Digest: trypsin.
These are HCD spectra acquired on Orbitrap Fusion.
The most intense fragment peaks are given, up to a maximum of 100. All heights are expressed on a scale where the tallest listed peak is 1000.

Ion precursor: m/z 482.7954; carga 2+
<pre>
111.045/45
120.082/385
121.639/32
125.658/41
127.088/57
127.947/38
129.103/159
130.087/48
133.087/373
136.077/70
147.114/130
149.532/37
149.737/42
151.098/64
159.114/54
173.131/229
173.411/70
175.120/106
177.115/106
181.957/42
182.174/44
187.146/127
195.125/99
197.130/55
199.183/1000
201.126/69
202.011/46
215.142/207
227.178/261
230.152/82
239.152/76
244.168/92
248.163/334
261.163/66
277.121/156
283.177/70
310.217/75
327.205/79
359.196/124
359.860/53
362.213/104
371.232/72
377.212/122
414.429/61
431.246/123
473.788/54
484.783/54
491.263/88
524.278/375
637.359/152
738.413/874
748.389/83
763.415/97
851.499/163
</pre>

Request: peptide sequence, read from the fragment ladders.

The precursor is at m/z 482.7954, its charge is 2+, and its neutral mass is 963.576 Da.

Starting from water plus a proton (19.018), the y series reads from the C-terminus:
y1 147.114: +128.096 = K
y2 248.163: +101.049 = T
y3 377.212: +129.049 = E
y4 524.278: +147.066 = F
y5 637.359: +113.081 = L/I
y6 738.413: +101.054 = T
y7 851.499: +113.086 = L/I
Step from the last y ion to MH+: 113.08 = L/I

The peptide LLTLFETK is the match, with a theoretical mass of 963.564 Da. The mass differences alone cannot distinguish L from I.

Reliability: high
Peak assignments:
immonium F 120.08
y1-H2O 129.10
y1-NH3 130.09
y1 147.11
int(LT-CO) 187.15
int(LT-H2O) 197.13
a2 199.18
int(LT) 215.14
b2 227.18
y2-H2O 230.15
y2 248.16
int(LF) 261.16
int(FE) 277.12
b3-H2O 310.22
y3-H2O 359.20
int(TLF) 362.21
y3 377.21
p-H2O++ 473.79
y4 524.28
y5 637.36
y6 738.41
y7 851.50